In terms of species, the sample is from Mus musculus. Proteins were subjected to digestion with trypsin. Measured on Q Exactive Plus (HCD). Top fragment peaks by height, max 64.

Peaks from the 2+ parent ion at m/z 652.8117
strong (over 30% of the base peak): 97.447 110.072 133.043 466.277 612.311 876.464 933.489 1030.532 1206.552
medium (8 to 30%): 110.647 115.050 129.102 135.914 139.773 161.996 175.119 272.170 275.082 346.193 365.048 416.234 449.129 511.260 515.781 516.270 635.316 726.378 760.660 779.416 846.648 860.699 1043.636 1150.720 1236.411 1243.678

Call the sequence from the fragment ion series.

The precursor ion (m/z 652.8117, charge 2+) has a neutral mass of 1303.609 Da.

The y series goes from the C-terminus, and its starting value is water plus a proton (19.018):
y1 175.119: +156.101 = R
y2 272.170: +97.051 = P
y4 466.277: +194.107 = possibly P + P
y ion 779.416: +313.139 = residues not identified by this step
y ion 876.464: +97.048 = P
y ion 933.489: +57.025 = G
y ion 1030.532: +97.043 = P
Beyond the last y ion, up to the whole peptide (MH+): 274.08 = a mass that would fit C(+57.02) + N

b ladder (N-terminus first), start = proton (1.007):
b ion 115.050: +114.043 = possibly N, or G + G
b ion 275.082: +160.032 = C(+57.02)

These steps get as far as (114.043 Da)C[+57.0215]PGP(313.139 Da)(194.107 Da)PR, leaving the gaps open.

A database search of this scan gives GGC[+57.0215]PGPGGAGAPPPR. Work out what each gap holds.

The gap of 114.043 is GG, calculated 114.043.
The gap of 313.139 is GGAGA, calculated 313.139.
The gap of 194.107 is PP, calculated 194.106.
Whole peptide: calculated 1303.609 Da, measured 1303.609.

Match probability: 99%
Interpreted peaks:
* 115.050 = b2
* 133.043 = Imm-C(cam)
* 175.119 = y1
* 272.170 = y2
* 275.082 = b3
* 466.277 = y4
* 515.781 = y12^2
* 779.416 = y9
* 876.464 = y10
* 933.489 = y11
* 1030.532 = y12